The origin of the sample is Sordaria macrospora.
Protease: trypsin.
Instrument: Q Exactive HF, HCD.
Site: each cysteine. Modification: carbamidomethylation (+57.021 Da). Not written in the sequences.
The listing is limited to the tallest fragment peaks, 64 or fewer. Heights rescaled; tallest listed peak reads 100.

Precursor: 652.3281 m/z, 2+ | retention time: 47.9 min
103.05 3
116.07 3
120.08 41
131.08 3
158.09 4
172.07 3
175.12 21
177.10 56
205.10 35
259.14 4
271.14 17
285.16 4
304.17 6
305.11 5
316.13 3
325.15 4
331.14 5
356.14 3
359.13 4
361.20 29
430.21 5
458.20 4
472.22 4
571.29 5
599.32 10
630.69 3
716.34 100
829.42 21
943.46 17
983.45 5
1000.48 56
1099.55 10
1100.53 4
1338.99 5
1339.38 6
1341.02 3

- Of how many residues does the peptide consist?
  The peptide is 11 residues long.

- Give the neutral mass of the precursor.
  The expression (m/z − 1.00728) × 2 evaluates to 1302.642 Da.

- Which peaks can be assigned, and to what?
  - 120.08: imm F
- 158.09: y1-NH3
- 172.07: GN internal
- 175.12: y1
- 177.10: a2
- 205.10: b2
- 271.14: VGN internal
- 285.16: GNL internal
- 304.17: b3
- 316.13: EW internal
- 356.14: PEE internal
- 361.20: y2
- 458.20: b5-NH3
- 571.29: b6-NH3
- 716.34: y5
- 829.42: y6
- 943.46: b9
- 983.45: y8-NH3
- 1000.48: y8
- 1099.55: y9

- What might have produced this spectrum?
  GFVGNLPEEWR
Probability correct: 99%
Runners-up: none close